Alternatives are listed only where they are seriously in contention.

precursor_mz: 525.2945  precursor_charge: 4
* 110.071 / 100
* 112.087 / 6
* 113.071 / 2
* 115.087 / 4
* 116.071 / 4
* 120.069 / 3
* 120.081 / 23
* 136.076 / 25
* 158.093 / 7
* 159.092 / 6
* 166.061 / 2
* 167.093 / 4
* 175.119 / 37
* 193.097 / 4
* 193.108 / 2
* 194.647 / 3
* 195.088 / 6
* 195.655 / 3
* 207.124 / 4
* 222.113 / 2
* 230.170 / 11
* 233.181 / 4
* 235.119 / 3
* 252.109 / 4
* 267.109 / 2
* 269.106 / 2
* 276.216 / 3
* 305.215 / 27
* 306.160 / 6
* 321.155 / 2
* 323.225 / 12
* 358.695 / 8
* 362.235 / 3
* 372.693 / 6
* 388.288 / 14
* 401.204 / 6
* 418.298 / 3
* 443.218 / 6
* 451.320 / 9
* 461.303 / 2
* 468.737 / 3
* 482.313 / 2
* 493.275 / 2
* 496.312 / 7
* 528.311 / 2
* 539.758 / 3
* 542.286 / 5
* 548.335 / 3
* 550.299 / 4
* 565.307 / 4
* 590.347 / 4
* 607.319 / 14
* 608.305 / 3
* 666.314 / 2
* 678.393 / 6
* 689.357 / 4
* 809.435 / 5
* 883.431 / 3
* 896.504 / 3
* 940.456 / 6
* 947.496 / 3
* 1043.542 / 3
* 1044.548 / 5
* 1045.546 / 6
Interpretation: [+304.2071]-M[+15.9949]GNK[+304.2071]PHMIQVYR
Confidence: fairly confident
Competing matches: n/a
Mods: a TMTpro tag on the N-terminus, oxidation on M1 and a TMTpro tag on K4
Formula: C80[13C]14H154N22[15N]4O23S2
Calculated mass: 2097.1473 Da
Matched intensity: 47%
Bonds covered: 5 of 11
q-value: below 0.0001
Order taken from the database: M1-K4, P5-H6, Q9-Y11
Ion assignments: 110.071 (immonium H); 112.087 (immonium R-NH3); 136.076 (immonium Y); 158.093 (y1-NH3); 175.119 (y1); 305.215 (cleaved tag); 321.155 (y2-NH3); 528.311 (b4++); 565.307 (y4); 678.393 (y5); 809.435 (y6); 1043.542 (y8)

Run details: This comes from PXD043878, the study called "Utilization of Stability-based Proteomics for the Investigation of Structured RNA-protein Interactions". Organism: Homo sapiens. Conditions of this sample: strain: LNCaP; material: nuclear lysate. The digestion used trypsin. The mass spectrometer used was Orbitrap Exploris 480, with HCD as the fragmentation method.